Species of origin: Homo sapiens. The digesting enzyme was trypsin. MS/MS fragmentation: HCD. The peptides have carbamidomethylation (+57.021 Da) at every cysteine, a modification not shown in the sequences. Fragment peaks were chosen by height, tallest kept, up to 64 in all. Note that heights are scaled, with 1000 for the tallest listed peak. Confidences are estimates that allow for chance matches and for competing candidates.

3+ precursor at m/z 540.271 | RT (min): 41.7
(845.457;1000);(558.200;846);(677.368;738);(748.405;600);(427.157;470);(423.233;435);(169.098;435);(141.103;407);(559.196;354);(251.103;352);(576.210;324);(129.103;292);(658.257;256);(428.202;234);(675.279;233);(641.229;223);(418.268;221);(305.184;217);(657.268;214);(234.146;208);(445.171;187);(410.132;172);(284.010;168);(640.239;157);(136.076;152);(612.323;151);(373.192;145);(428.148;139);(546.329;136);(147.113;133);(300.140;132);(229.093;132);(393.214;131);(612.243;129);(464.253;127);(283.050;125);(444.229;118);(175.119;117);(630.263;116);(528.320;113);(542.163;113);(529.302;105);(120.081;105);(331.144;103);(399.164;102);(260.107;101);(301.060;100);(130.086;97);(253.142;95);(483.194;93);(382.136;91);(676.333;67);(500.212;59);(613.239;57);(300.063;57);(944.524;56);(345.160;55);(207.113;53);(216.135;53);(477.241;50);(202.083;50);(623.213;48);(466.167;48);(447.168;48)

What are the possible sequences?
ESNNMVVPAMQLASK
Est. probability: 0.99

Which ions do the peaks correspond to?
y_8 = 845.457, b_5-H2O = 558.200, y_6 = 677.368, y_7 = 748.405, b_4-H2O = 427.157, y_8^2 = 423.233, PA internal = 169.098, PA-CO internal = 141.103, b_5 = 576.210, y_1-H2O = 129.103, b_6-NH3 = 658.257, b_6 = 675.279, y_4 = 418.268, y_3 = 305.184, b_6-H2O = 657.268, y_2 = 234.146, b_4 = 445.171, PAMQLA internal = 612.323, MQL internal = 373.192, y_5 = 546.329, y_1 = 147.113, PAM internal = 300.140, NN internal = 229.093, y_9-NH3^2 = 464.253, NMVV internal = 444.229, y_5-H2O = 528.320, y_5-NH3 = 529.302, AMQ internal = 331.144, MQ internal = 260.107, y_1-NH3 = 130.086, y_9 = 944.524, NMV internal = 345.160, y_2-H2O = 216.135, SN internal = 202.083, SNNM internal = 447.168

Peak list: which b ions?
b4, b5 and b6.

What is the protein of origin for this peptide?
MAU2 chromatid cohesion factor homolog (MAU2, Q9Y6X3), residues 517 to 531.

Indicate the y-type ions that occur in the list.
y1, y2, y3, y4, y5, y6, y7, y8 and y9.

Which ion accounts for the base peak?
m/z: 845.457 | Ion: y_8 | Description: the last 8 residues (PAMQLASK), charge 1+